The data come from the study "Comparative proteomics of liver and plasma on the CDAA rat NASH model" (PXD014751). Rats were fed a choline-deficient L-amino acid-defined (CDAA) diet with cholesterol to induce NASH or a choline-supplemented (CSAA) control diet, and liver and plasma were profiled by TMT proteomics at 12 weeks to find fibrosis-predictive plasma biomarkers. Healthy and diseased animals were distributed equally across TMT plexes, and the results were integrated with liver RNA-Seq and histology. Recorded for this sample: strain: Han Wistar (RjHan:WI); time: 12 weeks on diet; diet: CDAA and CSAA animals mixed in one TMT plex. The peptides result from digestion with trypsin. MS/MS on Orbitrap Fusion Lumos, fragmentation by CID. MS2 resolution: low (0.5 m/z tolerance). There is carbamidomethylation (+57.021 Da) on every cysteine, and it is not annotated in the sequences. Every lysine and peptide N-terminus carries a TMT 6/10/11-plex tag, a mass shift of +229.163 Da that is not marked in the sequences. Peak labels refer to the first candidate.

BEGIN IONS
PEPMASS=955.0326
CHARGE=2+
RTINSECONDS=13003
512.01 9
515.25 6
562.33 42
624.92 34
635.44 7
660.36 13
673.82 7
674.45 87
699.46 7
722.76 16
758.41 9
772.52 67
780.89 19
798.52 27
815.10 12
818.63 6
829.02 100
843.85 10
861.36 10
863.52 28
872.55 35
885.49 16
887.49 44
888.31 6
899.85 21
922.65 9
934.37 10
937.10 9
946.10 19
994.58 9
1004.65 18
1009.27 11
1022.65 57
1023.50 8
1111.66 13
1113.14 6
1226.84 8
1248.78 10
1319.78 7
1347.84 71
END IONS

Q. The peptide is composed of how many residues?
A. Number of residues: 16.

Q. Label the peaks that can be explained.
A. 562.33 = y5 | 887.49 = y8 | 1111.66 = y10 | 515.25 = b3 | 699.46 = b5 | 798.52 = b6 | 885.49 = b7 | 1022.65 = b8 | 512.01 = b8^2+ | 1248.78 = b10 | 624.92 = b10^2+ | 1347.84 = b11 | 674.45 = b11^2+ | 772.52 = b13^2+ | 829.02 = b14^2+ | 872.55 = b15^2+ | 1004.65 = b8-H2O | 994.58 = a8 | 1319.78 = a11 | 946.10 = precursor-H2O^2+ | 888.31 = y8 13C | 1023.50 = b8 13C

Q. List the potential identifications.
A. VGEALVSHPEVPVISF, 99%

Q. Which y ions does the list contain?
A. y5, y8 and y10.

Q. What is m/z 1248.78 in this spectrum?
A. Peak at m/z 1248.78, assigned b10: the first 10 residues (VGEALVSHPE), charge 1+.